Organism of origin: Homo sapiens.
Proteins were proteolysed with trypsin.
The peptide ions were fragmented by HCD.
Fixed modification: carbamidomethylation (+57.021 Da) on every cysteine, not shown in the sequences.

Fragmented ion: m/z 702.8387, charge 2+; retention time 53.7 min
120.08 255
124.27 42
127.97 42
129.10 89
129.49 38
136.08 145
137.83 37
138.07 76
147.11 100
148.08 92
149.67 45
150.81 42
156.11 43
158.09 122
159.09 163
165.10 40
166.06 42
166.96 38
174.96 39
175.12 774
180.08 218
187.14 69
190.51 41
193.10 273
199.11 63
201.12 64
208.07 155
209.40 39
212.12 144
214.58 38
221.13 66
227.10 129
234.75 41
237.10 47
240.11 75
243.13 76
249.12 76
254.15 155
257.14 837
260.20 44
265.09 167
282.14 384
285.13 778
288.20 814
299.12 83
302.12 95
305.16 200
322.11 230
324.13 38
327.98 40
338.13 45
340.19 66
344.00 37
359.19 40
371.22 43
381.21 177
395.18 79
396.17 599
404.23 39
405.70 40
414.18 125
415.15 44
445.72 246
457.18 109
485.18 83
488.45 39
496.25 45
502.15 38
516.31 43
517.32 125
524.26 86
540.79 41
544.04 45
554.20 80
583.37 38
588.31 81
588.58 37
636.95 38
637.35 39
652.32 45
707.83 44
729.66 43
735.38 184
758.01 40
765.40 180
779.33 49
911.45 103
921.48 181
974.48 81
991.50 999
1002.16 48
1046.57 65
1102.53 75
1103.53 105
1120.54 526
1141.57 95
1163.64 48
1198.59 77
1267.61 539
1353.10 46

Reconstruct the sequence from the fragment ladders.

The 2+ precursor at m/z 702.8387 corresponds to a neutral mass of 1403.663 Da.

For the y series, read from the C-terminus and start from water plus a proton (19.018):
y1 175.12: +156.10 = R
y3 524.26: +349.14 = a mass that would fit W + Y
y4 652.32: +128.06 = Q
y5 765.40: +113.08 = L/I
y7 991.50: +226.10 = a mass that would fit E + P
y8 1120.54: +129.04 = possibly E
y9 1267.61: +147.07 = F
From the last y ion to the intact peptide (MH+): 137.06 = H

b-ion ladder, read starting at the N-terminus, from a single proton (1.007):
b2 285.13: +284.12 = a mass that would fit F + H
b3 414.18: +129.05 = possibly E

Combined: HF(129.05 Da)(226.10 Da)LQ(349.14 Da)R. These steps give only the mass of each gap. Each L may be isoleucine.

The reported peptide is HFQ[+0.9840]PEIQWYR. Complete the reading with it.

129.05 Da is Q[+0.9840], whose residues add up to 129.043.
226.10 Da is PE, whose residues add up to 226.095.
349.14 Da is WY, whose residues add up to 349.143.
The whole peptide comes to 1403.662 Da, against 1403.663 measured.

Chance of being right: 0.99
Fragment annotation:
991.50: y(7)
257.14: a(2)
285.13: b(2)
175.12: y(1)
396.17: b(3)-H2O
1267.61: y(9)
1120.54: y(8)
120.08: imm F
765.40: y(5)
159.09: imm W
136.08: imm Y
227.10: Q[+0.9840]P internal
414.18: b(3)
158.09: y(1)-NH3
1103.53: y(8)-NH3
524.26: y(3)
974.48: y(7)-NH3
243.13: EI internal
1102.53: y(8)-H2O
340.19: PEI internal
199.11: Q[+0.9840]P-CO internal
496.25: y(7)++
652.32: y(4)